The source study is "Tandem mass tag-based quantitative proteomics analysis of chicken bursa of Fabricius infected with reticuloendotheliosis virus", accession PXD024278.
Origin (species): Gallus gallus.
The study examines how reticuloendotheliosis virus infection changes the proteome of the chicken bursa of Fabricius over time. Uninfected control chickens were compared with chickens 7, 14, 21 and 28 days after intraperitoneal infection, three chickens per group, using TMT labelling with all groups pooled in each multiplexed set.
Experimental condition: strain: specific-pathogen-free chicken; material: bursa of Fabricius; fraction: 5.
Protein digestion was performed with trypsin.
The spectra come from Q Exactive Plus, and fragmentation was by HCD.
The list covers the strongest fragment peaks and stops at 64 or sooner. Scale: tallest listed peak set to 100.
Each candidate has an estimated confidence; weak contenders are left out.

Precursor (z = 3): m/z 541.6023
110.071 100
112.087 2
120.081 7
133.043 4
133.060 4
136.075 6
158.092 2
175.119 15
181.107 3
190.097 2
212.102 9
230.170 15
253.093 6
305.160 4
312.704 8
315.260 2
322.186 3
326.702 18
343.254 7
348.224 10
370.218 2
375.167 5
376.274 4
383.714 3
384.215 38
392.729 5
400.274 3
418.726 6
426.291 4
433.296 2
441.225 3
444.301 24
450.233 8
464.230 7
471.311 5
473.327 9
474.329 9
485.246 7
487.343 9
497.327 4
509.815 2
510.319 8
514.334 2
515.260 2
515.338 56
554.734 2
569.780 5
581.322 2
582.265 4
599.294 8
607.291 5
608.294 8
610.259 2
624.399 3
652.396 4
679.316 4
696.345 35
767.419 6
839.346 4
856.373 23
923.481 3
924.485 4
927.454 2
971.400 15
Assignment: (tmt)-LTAHDC(cam)PNYFR - confident, 99%
Chemical formula: C69[13C]4H108N19[15N]O20S | Theoretical neutral mass: 1621.7874 Da | Precursor error: -1.4 ppm | Matched intensity: 79% | Neutral mass: 1621.785 Da
Peak labels: 175.119 = y1; 322.186 = y2; 485.246 = y3; 599.294 = y4; 696.345 = y5; 856.373 = y6; 971.400 = y7; 554.734 = y8^2+; 343.254 = b1; 444.301 = b2; 515.338 = b3; 652.396 = b4; 326.702 = b4^2+; 767.419 = b5; 384.215 = b5^2+; 927.454 = b6; 464.230 = b6^2+; 569.780 = b8^2+; 158.092 = y1-NH3; 305.160 = y2-NH3; 582.265 = y4-NH3; 679.316 = y5-NH3; 839.346 = y6-NH3; 426.291 = b2-H2O; 497.327 = b3-H2O; 315.260 = a1; 487.343 = a3; 624.399 = a4; 212.102 = internal PN; 253.093 = internal HD; 375.167 = internal PNY; 110.071 = immonium H; 112.087 = immonium R-NH3; 120.081 = immonium F; 133.043 = immonium C(cam); 136.075 = immonium Y; 230.170 = cleaved tag